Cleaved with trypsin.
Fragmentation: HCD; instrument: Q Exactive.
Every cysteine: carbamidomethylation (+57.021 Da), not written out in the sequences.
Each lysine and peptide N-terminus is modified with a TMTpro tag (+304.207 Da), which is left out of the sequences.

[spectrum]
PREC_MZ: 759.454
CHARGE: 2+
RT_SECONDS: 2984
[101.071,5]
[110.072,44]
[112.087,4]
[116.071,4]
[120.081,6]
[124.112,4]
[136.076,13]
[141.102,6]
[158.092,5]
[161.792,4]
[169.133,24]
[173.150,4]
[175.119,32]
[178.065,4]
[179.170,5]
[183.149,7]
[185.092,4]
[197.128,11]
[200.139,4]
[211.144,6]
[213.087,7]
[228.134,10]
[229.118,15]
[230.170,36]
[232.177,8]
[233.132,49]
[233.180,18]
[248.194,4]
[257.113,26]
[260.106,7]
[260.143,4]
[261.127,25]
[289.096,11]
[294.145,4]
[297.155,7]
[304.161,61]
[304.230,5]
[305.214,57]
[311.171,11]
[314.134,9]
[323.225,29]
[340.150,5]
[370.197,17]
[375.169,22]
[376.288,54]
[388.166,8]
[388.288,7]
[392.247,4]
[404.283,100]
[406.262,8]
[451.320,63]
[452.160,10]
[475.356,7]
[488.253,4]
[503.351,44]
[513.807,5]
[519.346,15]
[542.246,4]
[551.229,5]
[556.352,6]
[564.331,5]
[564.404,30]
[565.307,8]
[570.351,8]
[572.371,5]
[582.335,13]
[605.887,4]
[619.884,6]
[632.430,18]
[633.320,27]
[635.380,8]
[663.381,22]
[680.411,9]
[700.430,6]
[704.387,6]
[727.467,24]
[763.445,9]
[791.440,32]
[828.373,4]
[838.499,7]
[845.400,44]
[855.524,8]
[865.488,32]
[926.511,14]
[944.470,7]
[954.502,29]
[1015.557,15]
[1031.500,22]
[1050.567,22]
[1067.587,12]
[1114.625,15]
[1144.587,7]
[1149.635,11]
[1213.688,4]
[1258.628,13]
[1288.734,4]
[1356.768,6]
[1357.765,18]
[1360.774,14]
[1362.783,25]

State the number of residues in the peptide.
7 residues long.

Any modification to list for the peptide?
Modifications to report: none.

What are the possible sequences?
VVCQYLK (confident, 99%)

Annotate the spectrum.
451.32 = y(1); 564.40 = y(2); 727.47 = y(3); 855.52 = y(4); 1015.56 = y(5); 1114.63 = y(6); 404.28 = b(1); 503.35 = b(2); 663.38 = b(3); 791.44 = b(4); 954.50 = b(5); 1067.59 = b(6); 838.50 = y(4)-NH3; 1050.57 = b(6)-NH3; 376.29 = a(1); 475.36 = a(2); 763.45 = a(4); 926.51 = a(5); 388.17 = int VCQ; 452.16 = int CQY; 551.23 = int VCQY; 101.07 = Imm-Q; 136.08 = Imm-Y; 305.21 = intact tag

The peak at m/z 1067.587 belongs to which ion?
That's b(6) at m/z 1067.587, in other words the first 6 residues (VVCQYL), charge 1+.